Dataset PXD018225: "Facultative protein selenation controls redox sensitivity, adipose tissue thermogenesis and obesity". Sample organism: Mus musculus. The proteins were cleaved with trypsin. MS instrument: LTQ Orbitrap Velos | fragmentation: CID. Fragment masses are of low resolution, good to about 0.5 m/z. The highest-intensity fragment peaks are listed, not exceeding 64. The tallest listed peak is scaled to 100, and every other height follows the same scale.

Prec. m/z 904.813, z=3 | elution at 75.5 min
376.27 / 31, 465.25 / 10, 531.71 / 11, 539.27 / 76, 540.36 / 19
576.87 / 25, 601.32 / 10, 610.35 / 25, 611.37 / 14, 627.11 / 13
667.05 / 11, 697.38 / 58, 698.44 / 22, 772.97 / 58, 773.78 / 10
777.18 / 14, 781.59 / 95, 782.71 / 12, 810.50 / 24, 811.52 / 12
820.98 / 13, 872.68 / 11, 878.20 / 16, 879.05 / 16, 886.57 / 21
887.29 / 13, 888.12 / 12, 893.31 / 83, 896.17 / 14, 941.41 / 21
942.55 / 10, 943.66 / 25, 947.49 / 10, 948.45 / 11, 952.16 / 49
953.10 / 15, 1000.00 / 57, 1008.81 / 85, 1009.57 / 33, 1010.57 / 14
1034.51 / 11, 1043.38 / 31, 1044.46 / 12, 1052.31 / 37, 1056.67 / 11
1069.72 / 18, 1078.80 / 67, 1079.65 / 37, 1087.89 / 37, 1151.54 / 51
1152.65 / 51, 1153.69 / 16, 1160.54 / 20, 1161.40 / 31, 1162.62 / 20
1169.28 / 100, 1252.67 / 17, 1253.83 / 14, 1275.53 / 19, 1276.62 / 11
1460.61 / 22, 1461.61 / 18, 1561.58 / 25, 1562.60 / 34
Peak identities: y1 (376.27) | y2 (539.27) | y3 (610.35) | y4 (697.38) | y5 (810.50) | y6 (941.41) | y8 (1151.54) | y9 (1252.67) | y9^2+ (627.11) | y16^2+ (1000.00) | y17^2+ (1056.67) | b4 (601.32) | b7 (947.49) | b9 (1161.40) | b10 (1275.53) | b11^2+ (667.05) | b12 (1460.61) | b13 (1561.58) | b13^2+ (781.59) | b15^2+ (886.57) | b16^2+ (952.16) | b17^2+ (1008.81) | b18^2+ (1052.31) | b19^2+ (1087.89) | b20^2+ (1169.28) | b14-H2O^2+ (820.98) | a8 (1034.51) | y2 iso1 (540.36) | y3 iso1 (611.37) | y4 iso1 (698.44) | y5 iso1 (811.52) | y6 iso1 (942.55) | y9 iso1 (1253.83) | b10 iso1 (1276.62) | b12 iso1 (1461.61)
Peptide call: [TMT6plex]-GQSVNMTDVNGQTPLMLSAYK[TMT6plex]
Confidence: 0.99
Formula: C111[13C]8H196N28[15N]2O37S2
Calculated mass: 2711.4028 Da
Intensity explained: 60%
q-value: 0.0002
Protein: Palmitoyltransferase ZDHHC13 (Zdhhc13, Q9CWU2)
Organism: Mus musculus
Measured neutral mass: 2711.417 Da